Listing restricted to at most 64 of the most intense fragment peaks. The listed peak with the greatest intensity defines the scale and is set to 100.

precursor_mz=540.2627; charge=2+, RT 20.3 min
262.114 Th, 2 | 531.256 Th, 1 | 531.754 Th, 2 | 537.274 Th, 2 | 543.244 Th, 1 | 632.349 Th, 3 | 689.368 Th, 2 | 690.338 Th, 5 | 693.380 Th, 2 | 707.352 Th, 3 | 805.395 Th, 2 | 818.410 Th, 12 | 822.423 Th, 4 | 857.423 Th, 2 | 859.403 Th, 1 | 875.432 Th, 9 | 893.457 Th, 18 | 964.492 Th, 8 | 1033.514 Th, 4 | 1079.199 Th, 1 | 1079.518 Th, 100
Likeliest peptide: DAAERFKGW (0.99)
Precursor mass error: -8.1 ppm
Share of listed intensity explained: 90%
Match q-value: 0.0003
From protein: StAR-related lipid transfer protein 8 (STARD8, Q92502)
Location: 830-838
Taxon: Homo sapiens
Observed mass: 1078.511 Da
Interpreted peaks:
m/z 262.114: y2
m/z 537.274: y4
m/z 693.380: y5
m/z 822.423: y6
m/z 893.457: y7
m/z 964.492: y8
m/z 543.244: b5
m/z 818.410: b7
m/z 875.432: b8
m/z 805.395: y6-NH3
m/z 857.423: b8-H2O
m/z 531.256: p-H2O++
m/z 531.754: p-NH3++
m/z 1079.518: p

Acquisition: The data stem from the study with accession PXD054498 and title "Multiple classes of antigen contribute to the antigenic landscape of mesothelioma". Sample: Homo sapiens. Conditions of this sample: material: pleural effusion cells; clinical group: epithelioid malignant pleural mesothelioma; extract: HLA class I peptides (W6/32 immunoprecipitation). Protease digestion: not performed. Acquisition was done on Bruker Daltonics timsTOF series.